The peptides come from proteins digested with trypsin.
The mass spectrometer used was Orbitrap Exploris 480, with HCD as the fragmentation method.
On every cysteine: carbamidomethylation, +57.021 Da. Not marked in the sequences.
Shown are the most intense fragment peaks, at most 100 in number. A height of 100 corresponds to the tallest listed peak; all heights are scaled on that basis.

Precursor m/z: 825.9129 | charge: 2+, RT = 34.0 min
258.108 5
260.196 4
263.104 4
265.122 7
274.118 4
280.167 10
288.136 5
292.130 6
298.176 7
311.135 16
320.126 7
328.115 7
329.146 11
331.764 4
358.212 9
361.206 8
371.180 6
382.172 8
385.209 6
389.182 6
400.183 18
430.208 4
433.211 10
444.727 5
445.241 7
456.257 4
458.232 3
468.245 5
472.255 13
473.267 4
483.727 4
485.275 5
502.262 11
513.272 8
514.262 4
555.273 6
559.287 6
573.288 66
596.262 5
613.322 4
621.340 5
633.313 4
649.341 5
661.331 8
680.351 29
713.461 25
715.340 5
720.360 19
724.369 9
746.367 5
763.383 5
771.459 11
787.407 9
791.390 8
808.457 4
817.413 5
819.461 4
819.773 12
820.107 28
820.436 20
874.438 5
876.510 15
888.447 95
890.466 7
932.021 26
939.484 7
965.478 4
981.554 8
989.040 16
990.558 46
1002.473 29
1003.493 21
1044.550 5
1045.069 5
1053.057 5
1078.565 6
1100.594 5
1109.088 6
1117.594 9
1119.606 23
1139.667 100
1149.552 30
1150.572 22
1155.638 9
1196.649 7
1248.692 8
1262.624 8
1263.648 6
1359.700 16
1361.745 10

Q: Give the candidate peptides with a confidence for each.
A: GFSPLFNPAFPDDVK, firm

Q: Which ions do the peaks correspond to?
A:
ion	m/z
b3-H2O+	274.118
internal SPL-H2O	280.167
b3+	292.130
internal SPL	298.176
internal PDD	328.115
internal PLF	358.212
y3+	361.206
b4+	389.182
internal FNPA	430.208
y8++	444.727
y4-H2O+	458.232
internal PLFN	472.255
b5+	502.262
y5-H2O+	555.273
y5+	573.288
a6+	621.340
b6+	649.341
y12++	680.351
y13-NH3++	715.340
y6+	720.360
b7+	763.383
y7+	791.390
precursor-NH3++	817.413
y8+	888.447
y9+	1002.473
y10+	1149.552
y11+	1262.624
y12+	1359.700

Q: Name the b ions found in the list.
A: b3, b4, b5, b6 and b7.

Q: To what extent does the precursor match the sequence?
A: By calculation the m/z is 825.9118, which means an error of +1.4 ppm.

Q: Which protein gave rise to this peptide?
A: Glutathione S-transferase (gst, Q1CZB6), residues 108 to 122.